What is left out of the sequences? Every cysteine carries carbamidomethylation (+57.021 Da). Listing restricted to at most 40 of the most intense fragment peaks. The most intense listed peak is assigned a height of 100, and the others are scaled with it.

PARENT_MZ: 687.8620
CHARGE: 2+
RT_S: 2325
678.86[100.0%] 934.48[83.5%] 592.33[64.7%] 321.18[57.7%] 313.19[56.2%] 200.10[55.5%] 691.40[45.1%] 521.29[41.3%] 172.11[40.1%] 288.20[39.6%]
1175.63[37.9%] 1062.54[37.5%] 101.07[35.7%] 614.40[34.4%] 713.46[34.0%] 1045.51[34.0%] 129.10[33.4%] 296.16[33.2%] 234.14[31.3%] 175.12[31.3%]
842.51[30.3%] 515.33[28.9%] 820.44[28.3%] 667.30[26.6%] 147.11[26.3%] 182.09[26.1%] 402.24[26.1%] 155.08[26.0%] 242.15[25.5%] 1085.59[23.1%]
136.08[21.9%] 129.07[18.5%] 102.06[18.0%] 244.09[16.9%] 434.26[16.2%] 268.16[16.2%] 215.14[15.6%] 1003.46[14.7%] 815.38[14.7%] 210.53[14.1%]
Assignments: y1+ +K 147.11, y2+ +S 234.14, y3+ +S 321.18, y4+ +L 434.26, y5+ +S 521.29, y6+ +A 592.33, y7+ +V 691.40, y8+ +E 820.44, y9+ +N 934.48, y10+ +Q 1062.54, y11+ +L 1175.63, b2+ +QA 200.10, b3+ +L 313.19, y1-H2O+ 129.10, y10-NH3+ 1045.51, b2-H2O+ 182.09, b3-NH3+ 296.16, b6-NH3+ 667.30, a1+ 101.07, a2+ 172.11, prec-H2O++ 678.86, int. LQ 242.15, int. NE 244.09, imm E 102.06
Shortlist: {"QALQNEVASLSSK": "99%"}
Modified residues: none
Elemental formula: C57H99N17O22
Monoisotopic mass: 1373.7151 Da
Matched intensity: 71%
Cleavages seen: 11 of 12
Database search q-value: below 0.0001
Residues the ladder does not order: Q1-A2

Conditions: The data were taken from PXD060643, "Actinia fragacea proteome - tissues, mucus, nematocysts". The sample was prepared from Actinia fragacea. The proteins underwent trypsin digestion. The data come from Q Exactive HF.